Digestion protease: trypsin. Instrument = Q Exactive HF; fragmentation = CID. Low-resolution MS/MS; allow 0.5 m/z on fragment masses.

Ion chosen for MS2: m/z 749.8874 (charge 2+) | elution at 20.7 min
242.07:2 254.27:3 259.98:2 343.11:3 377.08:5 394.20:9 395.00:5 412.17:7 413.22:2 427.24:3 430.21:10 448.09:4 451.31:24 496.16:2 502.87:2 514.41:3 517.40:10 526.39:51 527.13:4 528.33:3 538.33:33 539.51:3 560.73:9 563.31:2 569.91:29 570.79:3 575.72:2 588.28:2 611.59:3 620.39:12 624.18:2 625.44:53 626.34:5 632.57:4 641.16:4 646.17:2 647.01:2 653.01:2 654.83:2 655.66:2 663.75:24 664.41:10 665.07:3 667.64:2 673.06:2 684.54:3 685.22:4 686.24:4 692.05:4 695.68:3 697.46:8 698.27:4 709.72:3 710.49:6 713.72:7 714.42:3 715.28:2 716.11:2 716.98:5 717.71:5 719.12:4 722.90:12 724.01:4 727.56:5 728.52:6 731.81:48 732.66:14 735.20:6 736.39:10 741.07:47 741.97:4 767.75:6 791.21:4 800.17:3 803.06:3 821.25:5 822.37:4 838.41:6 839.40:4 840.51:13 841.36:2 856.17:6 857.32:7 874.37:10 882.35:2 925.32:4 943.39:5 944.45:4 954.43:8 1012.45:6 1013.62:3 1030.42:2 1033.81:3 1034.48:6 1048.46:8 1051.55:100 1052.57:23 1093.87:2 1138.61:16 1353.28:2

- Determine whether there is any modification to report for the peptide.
  Yes - a TMTpro tag on K12.

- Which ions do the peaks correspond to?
  b3-H2O at 242.07, b4-H2O at 343.11, b5-H2O at 430.21, y1 at 451.31, y7-H2O^2+ at 517.40, y7^2+ at 526.39, y2 at 538.33, y2 M+1 at 539.51, y8-H2O^2+ at 560.73, y8^2+ at 569.91, y9^2+ at 620.39, y3 at 625.44, y3 M+1 at 626.34, y10^2+ at 663.75, y4-NH3 at 736.39, parent-H2O^2+ at 741.07, y5 at 840.51, y5 M+1 at 841.36, b9-NH3 at 857.32, b9 at 874.37, b10-H2O at 943.39, y6 at 954.43, b11-H2O at 1030.42, b11 at 1048.46, y7 at 1051.55, y7 M+1 at 1052.57, y8 at 1138.61

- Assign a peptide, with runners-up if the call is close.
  {"ATSTSPNSQSSK[TMTpro]": "99%"}

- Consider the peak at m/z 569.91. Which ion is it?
  Ion y8^2+ is the peak at m/z 569.91: the last 8 residues (SPNSQSSK), charge 2+.

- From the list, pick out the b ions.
  b9 and b11.